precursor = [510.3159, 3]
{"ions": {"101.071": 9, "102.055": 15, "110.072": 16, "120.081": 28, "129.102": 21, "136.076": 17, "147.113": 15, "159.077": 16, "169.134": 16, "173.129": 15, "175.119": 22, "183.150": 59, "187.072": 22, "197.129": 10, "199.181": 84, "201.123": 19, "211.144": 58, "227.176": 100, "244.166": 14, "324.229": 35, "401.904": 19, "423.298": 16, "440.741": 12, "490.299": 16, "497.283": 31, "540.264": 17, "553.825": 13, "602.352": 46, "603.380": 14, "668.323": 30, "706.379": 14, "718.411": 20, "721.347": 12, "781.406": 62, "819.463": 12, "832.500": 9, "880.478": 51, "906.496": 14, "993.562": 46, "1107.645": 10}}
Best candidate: LLVPIIVLQNHNR 0.99
Formula: C70H121N21O17
Cleavages seen: 9 of 12
Precursor neutral mass: 1527.926 Da
Stretches of unproven order: N10-N12
Annotation: 227.18 = b2+ | 199.18 = a2+ | 781.41 = y6+ | 183.15 = internal PI-CO | 211.14 = internal PI | 880.48 = y7+ | 993.56 = y8+ | 602.35 = y10++ | 324.23 = internal PII | 497.28 = y8++ | 668.32 = y5+ | 175.12 = y1+ | 401.90 = y10+++ | 540.26 = y4+ | 169.13 = internal VP-CO | 423.30 = b4+ | 110.07 = immonium H | 553.83 = y9++ | 440.74 = y7++ | 197.13 = internal VP | 101.07 = immonium Q

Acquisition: Conditions of this sample: organism: Phelipanche ramosa; material: seeds. Proteolysis: trypsin. MS instrument: Orbitrap Exploris 240 | fragmentation: HCD.